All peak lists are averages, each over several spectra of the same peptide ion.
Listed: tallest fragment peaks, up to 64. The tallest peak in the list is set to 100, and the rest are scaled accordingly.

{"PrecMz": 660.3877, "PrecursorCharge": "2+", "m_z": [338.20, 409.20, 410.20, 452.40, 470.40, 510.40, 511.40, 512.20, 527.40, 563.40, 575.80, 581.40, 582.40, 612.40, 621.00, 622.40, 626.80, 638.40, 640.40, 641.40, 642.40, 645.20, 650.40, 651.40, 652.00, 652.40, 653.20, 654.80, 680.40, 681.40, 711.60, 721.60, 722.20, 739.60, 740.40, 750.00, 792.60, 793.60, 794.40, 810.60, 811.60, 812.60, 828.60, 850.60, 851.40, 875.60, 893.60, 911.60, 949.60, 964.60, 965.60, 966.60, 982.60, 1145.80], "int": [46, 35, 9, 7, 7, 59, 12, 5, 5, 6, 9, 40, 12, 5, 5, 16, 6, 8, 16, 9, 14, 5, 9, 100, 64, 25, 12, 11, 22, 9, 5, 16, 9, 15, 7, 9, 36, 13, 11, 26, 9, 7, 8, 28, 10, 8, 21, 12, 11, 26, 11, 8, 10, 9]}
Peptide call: VATVVGLVATAYR
Confidence: firm
Close rivals: none found
Formula: C60H102N16O17
Monoisotopic mass: 1318.7609 Da
Bonds covered: 9 of 12
Ion assignments: 338.20 y2 | 409.20 y3 | 410.20 y3 isotope | 452.40 b5-H2O | 470.40 b5 | 510.40 y4 | 511.40 y4 isotope | 527.40 b6 | 563.40 y5-H2O | 581.40 y5 | 582.40 y5 isotope | 612.40 a7 | 622.40 b7-H2O | 640.40 b7 | 641.40 b7 isotope | 651.40 precursor-H2O²⁺ | 680.40 y6 | 681.40 y6 isotope | 711.60 a8 | 721.60 b8-H2O | 739.60 b8 | 740.40 b8 isotope | 792.60 b9-H2O | 810.60 b9 | 811.60 b9 isotope | 850.60 y8 | 851.40 y8 isotope | 893.60 b10-H2O | 911.60 b10 | 949.60 y9 | 964.60 b11-H2O | 965.60 b11-H2O isotope | 982.60 b11 | 1145.80 b12

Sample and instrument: Sample organism: Danio rerio. Peptides were fragmented with CID. Fragment masses are of low resolution, good to about 0.5 m/z.